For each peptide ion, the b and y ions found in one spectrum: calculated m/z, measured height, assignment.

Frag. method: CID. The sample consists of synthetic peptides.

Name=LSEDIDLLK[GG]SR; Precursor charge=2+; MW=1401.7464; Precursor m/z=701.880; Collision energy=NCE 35
ProductMz | abundance | ion
:-: | :-: | :-:
673.304 | 1000 | b6
845.484 | 600 | y6
504.289 | 580 | y3
617.373 | 460 | y4
730.457 | 210 | y5
645.338 | 190 | y10(2+)
262.151 | 170 | y2
601.822 | 160 | y9(2+)
958.568 | 150 | y7
1141.610 | 150 | b9
899.472 | 130 | b8
786.388 | 120 | b7
1073.595 | 120 | y8
445.193 | 110 | b4
558.277 | 100 | b5
1228.642 | 40 | b10
1202.638 | 30 | y9
537.301 | 20 | y8(2+)
571.309 | 20 | b9(2+)
479.788 | 10 | y7(2+)

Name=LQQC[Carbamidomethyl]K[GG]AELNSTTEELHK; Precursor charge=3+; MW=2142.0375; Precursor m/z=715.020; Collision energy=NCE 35
ProductMz | abundance | ion
:-: | :-: | :-:
951.455 | 1000 | y15(2+)
944.468 | 927 | y8
857.436 | 865 | y7
1058.511 | 833 | y9
998.973 | 823 | b16(2+)
887.425 | 802 | y14(2+)
586.301 | 729 | y10(2+)
756.389 | 719 | y6
686.341 | 625 | y12(2+)
530.239 | 594 | b4
650.823 | 510 | y11(2+)
972.457 | 437 | b7
600.296 | 427 | b9(2+)
242.150 | 417 | b2
643.812 | 375 | b10(2+)
655.341 | 365 | y5
843.414 | 333 | b6
772.377 | 302 | b5
472.738 | 271 | y8(2+)
694.335 | 271 | b11(2+)
807.410 | 271 | y13(2+)
370.208 | 260 | b3
526.298 | 260 | y4
543.274 | 260 | b8(2+)
1085.541 | 260 | b8
284.172 | 188 | y2
486.732 | 177 | b7(2+)
1171.595 | 177 | y10
397.256 | 167 | y3
422.211 | 125 | b6(2+)
429.222 | 125 | y7(2+)
930.444 | 125 | b15(2+)
378.698 | 94 | y6(2+)
386.692 | 94 | b5(2+)
1199.584 | 94 | b9
1300.638 | 83 | y11
873.902 | 73 | b14(2+)
1015.484 | 73 | y16(2+)
809.380 | 62 | b13(2+)
328.174 | 42 | y5(2+)
1371.675 | 31 | y12
263.653 | 10 | y4(2+)
1488.711 | 10 | b12

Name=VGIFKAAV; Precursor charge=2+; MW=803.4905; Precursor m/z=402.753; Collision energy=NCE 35
ProductMz | abundance | ion
:-: | :-: | :-:
535.324 | 1000 | y5
324.708 | 740 | y6(2+)
705.429 | 600 | y7
648.408 | 550 | y6
270.181 | 300 | b3
687.419 | 260 | b7
157.097 | 180 | b2
388.255 | 160 | y4
616.382 | 70 | b6
344.213 | 50 | b7(2+)
353.218 | 50 | y7(2+)
417.250 | 50 | b4
189.123 | 40 | y2
545.345 | 40 | b5
118.086 | 20 | y1
260.160 | 20 | y3
268.166 | 20 | y5(2+)
308.694 | 20 | b6(2+)
273.176 | 10 | b5(2+)

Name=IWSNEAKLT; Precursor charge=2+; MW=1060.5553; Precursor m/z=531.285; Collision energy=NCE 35
ProductMz | abundance | ion
:-: | :-: | :-:
471.756 | 1000 | b8(2+)
762.399 | 170 | y7
829.420 | 140 | b7
415.214 | 90 | b7(2+)
942.504 | 80 | b8
300.171 | 60 | b2
233.150 | 50 | y2
474.743 | 30 | y8(2+)
432.282 | 20 | y4
948.479 | 20 | y8
630.288 | 10 | b5
675.367 | 10 | y6

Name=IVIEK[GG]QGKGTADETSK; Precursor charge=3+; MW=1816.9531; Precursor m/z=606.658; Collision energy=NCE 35
ProductMz | abundance | ion
:-: | :-: | :-:
803.408 | 1000 | y14(2+)
746.866 | 160 | y13(2+)
682.344 | 130 | y12(2+)
808.368 | 130 | y8
213.160 | 110 | b2
505.803 | 110 | b8(2+)
852.942 | 110 | y15(2+)
464.235 | 40 | y4
584.838 | 40 | b10(2+)
497.246 | 30 | y10(2+)
561.275 | 30 | y11(2+)
579.262 | 30 | y5
650.299 | 30 | y6
677.870 | 30 | b12(2+)
326.244 | 20 | b3
455.286 | 20 | b4
468.735 | 20 | y9(2+)
534.314 | 20 | b9(2+)
697.424 | 20 | b5
742.391 | 20 | b13(2+)
751.347 | 20 | y7
825.483 | 20 | b6
335.193 | 10 | y3
882.504 | 10 | b7

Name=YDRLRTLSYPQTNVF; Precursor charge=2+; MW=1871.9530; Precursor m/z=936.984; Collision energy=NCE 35
ProductMz | abundance | ion
:-: | :-: | :-:
797.939 | 1000 | y13(2+)
805.432 | 310 | b6
854.444 | 150 | b14(2+)
705.357 | 100 | y6
1168.611 | 50 | b9
704.384 | 40 | b5
1438.769 | 40 | y12
697.365 | 30 | b11(2+)
747.889 | 30 | b12(2+)
855.452 | 30 | y14(2+)
868.420 | 30 | y7
918.516 | 30 | b7
1169.584 | 30 | y10
435.199 | 20 | b3
1325.685 | 20 | y11
548.283 | 10 | b4
633.336 | 10 | b10(2+)

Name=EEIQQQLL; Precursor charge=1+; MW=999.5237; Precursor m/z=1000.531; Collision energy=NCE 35
ProductMz | abundance | ion
:-: | :-: | :-:
869.436 | 1000 | b7
756.352 | 320 | b6
628.294 | 120 | b5
629.362 | 80 | y5
742.446 | 60 | y6
501.303 | 50 | y4
500.235 | 40 | b4
372.177 | 30 | b3
871.488 | 20 | y7

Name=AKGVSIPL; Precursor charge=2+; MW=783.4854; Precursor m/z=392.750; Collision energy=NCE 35
ProductMz | abundance | ion
:-: | :-: | :-:
556.345 | 1000 | b6
229.155 | 880 | y2
327.203 | 230 | b7(2+)
356.229 | 200 | b4
429.271 | 110 | y4
585.361 | 60 | y6
357.231 | 50 | y7(2+)
342.239 | 40 | y3
443.261 | 40 | b5
200.139 | 30 | b2
653.398 | 10 | b7